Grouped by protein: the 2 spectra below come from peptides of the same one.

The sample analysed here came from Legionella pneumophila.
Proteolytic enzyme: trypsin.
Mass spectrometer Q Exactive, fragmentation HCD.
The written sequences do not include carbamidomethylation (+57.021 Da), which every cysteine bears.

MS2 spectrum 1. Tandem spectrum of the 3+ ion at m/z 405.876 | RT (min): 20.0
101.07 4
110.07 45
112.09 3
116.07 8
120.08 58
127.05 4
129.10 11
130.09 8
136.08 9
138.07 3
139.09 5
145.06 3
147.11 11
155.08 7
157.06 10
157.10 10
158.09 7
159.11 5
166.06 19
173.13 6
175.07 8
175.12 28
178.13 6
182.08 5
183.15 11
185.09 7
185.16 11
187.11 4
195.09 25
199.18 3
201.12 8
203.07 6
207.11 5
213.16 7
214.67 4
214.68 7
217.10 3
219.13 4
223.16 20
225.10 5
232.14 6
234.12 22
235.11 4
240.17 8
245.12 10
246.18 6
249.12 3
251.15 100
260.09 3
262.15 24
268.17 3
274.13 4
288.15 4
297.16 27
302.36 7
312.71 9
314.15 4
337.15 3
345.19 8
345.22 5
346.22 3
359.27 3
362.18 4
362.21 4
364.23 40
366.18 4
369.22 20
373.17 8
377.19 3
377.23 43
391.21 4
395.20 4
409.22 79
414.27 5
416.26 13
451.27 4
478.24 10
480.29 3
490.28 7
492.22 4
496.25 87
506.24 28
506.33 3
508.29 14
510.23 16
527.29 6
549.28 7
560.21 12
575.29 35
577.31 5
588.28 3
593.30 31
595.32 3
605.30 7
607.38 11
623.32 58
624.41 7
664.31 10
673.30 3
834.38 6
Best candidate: LHLSGDPSFSR - 99%
Fragment annotation: H immonium (110.07), R-NH3 immonium (112.09), F immonium (120.08), internal SG-H2O (127.05), internal SG (145.06), internal PS-CO (157.10), y1-NH3 (158.09), internal LS-CO (173.13), y1 (175.12), internal PS (185.09), internal LS (201.12), internal SF-CO (207.11), internal SF-H2O (217.10), a2 (223.16), internal SF (235.11), y2-NH3 (245.12), b2 (251.15), internal SGD (260.09), y2 (262.15), y5-H2O 2+ (288.15), y5 2+ (297.16), b3-H2O (346.22), b3 (364.23), internal LSGD (373.17), y3-H2O (391.21), internal HLSG (395.20), y3 (409.22), b4 (451.27), y4-H2O (478.24), a5 (480.29), b5-H2O (490.28), y4 (496.25), b5 (508.29), y5-H2O (575.29), y5 (593.30), a6 (595.32), b6-H2O (605.30), b6 (623.32), y8-H2O (834.38)

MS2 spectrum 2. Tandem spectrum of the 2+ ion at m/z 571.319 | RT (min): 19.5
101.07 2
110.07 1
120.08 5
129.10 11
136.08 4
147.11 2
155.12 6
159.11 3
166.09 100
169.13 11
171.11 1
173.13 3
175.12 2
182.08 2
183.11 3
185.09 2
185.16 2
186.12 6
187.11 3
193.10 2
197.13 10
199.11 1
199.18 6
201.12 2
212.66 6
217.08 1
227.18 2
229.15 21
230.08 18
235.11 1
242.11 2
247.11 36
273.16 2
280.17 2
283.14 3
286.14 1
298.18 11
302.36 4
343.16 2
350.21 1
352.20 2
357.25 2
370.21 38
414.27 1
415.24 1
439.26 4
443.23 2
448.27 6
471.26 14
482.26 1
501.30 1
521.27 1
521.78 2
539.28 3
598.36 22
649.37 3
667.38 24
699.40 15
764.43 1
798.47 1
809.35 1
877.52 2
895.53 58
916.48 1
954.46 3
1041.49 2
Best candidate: VM(ox)PVTPSGKPL - 99%
Fragment annotation: b2-CH4SO (183.11), y2 (229.15), internal PSG (242.11), b2 (247.11), internal SGK (273.16), b3-CH4SO (280.17), internal TPS (286.14), internal PVT (298.18), internal TPSG (343.16), y7 2+ (350.21), y3 (357.25), internal PSGK (370.21), y4 (414.27), a4 (415.24), y9-H2O 2+ (439.26), b4 (443.23), y9 2+ (448.27), internal PVTPS (482.26), y5 (501.30), y10 2+ (521.78), internal PVTPSG (539.28), y6 (598.36), y7 (699.40), y8 (798.47), y9-H2O (877.52), y9 (895.53)

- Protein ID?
  D-alanyl-D-alanine carboxypeptidase (dacB, A0A128MI71).

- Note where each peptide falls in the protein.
  LHLSGDPSFSR (108-118), VMPVTPSGKPL (564-574).

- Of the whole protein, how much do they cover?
  Of the 597 residues in the protein, the peptides cover 22, or 4%.